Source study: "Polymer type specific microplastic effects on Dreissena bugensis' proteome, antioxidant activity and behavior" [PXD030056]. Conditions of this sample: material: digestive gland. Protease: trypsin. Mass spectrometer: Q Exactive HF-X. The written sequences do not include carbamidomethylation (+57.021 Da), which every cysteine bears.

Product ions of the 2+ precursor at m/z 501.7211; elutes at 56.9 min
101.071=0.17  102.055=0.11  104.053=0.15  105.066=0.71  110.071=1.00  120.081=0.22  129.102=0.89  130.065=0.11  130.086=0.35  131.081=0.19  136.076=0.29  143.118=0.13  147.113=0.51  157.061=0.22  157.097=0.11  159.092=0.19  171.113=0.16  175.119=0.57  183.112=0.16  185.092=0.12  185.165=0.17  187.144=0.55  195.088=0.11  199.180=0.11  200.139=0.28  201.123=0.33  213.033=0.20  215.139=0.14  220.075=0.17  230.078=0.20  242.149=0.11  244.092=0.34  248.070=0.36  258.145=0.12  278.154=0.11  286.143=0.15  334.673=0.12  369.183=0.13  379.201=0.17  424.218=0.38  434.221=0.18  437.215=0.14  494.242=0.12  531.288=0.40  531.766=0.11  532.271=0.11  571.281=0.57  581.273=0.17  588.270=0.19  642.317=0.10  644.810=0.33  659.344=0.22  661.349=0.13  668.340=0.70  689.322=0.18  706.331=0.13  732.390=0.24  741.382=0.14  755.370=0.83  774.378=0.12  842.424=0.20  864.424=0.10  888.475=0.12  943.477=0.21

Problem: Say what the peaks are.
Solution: y1 (147.11); y4 (424.22); y5 (571.28); y6 (668.34); y6^2 (334.67); y7 (755.37); b2 (248.07); y1-H2O (129.10); y1-NH3 (130.09); y7-H2O^2 (369.18); a2 (220.08); F immonium (120.08); Y immonium (136.08)

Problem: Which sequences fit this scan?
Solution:
#1 SCSPFGGYK [99%]

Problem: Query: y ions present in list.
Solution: y1, y4, y5, y6 and y7.